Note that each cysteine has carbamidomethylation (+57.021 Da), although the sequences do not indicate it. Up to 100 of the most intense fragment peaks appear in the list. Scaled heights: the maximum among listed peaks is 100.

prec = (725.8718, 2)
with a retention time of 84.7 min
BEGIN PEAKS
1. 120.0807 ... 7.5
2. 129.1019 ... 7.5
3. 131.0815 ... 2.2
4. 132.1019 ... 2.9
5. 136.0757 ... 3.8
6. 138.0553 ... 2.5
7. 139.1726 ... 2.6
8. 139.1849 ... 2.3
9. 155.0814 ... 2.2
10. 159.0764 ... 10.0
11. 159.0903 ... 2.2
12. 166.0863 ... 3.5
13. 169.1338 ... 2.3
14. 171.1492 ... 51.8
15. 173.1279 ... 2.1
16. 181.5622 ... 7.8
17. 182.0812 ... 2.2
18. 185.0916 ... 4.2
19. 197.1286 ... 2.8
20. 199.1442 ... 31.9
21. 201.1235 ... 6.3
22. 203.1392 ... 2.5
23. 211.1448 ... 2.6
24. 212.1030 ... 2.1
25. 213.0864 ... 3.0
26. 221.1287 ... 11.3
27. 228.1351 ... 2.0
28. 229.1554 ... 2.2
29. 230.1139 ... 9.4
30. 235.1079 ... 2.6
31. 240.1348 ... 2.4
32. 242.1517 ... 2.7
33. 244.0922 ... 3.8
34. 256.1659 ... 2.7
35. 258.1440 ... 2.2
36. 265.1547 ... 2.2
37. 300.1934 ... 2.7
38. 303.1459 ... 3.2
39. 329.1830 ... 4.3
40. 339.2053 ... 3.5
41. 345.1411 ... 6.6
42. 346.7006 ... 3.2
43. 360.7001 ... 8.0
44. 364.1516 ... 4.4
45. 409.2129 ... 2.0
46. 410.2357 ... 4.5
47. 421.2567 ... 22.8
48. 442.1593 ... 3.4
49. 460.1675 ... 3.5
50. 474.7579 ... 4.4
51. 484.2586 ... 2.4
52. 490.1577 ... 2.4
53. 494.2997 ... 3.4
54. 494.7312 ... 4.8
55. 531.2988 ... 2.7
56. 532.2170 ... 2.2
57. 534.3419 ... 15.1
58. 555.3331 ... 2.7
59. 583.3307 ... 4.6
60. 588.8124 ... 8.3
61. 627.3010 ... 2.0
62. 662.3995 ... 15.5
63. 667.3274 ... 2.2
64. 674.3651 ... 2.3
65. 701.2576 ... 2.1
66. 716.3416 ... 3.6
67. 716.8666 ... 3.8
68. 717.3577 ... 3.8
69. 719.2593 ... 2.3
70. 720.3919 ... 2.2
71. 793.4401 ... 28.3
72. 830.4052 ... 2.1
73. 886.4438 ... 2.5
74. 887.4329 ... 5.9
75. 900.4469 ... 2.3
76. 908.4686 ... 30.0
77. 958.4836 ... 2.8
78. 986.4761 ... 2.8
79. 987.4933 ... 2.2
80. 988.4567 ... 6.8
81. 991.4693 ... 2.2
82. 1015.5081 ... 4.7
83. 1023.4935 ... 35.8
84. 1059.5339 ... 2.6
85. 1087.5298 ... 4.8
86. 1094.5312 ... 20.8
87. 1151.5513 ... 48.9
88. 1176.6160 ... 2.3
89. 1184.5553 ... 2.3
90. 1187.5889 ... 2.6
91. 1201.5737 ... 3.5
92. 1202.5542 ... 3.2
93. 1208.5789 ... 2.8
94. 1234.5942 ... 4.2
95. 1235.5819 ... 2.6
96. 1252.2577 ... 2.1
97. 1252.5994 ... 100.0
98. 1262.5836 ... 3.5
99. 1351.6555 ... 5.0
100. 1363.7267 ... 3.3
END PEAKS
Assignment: VVTGADDMQIRVF (confident, 99%)
Mods: none | Formula: C63H103N17O20S | Calculated monoisotopic mass: 1449.7286 Da | Precursor mass error: +0.3 ppm | Intensity explained: 69% | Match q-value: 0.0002 | Source protein: Coatomer subunit beta' (COPB2, P35606) | Residues: 72-84 | Protein's organism: Homo sapiens | Observed mass: 1449.729 Da | Order not shown by the fragments: none
What each peak is: 120.0807 imm. F, 131.0815 internal TG-28, 159.0764 internal TG, 166.0863 y1, 171.1492 a2, 173.1279 internal VT-28, 199.1442 b2, 201.1235 internal VT, 212.1030 internal TGA-18, 230.1139 internal TGA, 240.1348 internal VTG-18, 242.1517 internal QI, 244.0922 internal GAD, 258.1440 internal VTG, 265.1547 y2, 300.1934 b3, 329.1830 internal VTGA, 339.2053 b4-18, 345.1411 internal TGAD, 410.2357 b5-18, 421.2567 y3, 490.1577 internal DDMQ, 534.3419 y4, 662.3995 y5, 667.3274 y12-18^2+, 716.8666 parent-18^2+, 717.3577 parent-17^2+, 793.4401 y6, 908.4686 y7, 1023.4935 y8, 1094.5312 y9, 1151.5513 y10, 1234.5942 y11-18, 1235.5819 y11-17, 1252.5994 y11

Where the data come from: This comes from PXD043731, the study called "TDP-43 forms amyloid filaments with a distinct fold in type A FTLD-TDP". This sample is of Homo sapiens origin. The study determines cryo-EM structures of assembled TDP-43 filaments from prefrontal cortex of individuals with type A FTLD-TDP. Mass spectrometry of the sarkosyl-insoluble, pronase-treated filament fraction was used to identify post-translational modifications of assembled TDP-43. The two runs are STAGE-tip fractions of chymotryptic digests; there is no control group. Digestion enzyme: chymotrypsin. MS/MS on Orbitrap Eclipse, fragmentation by HCD.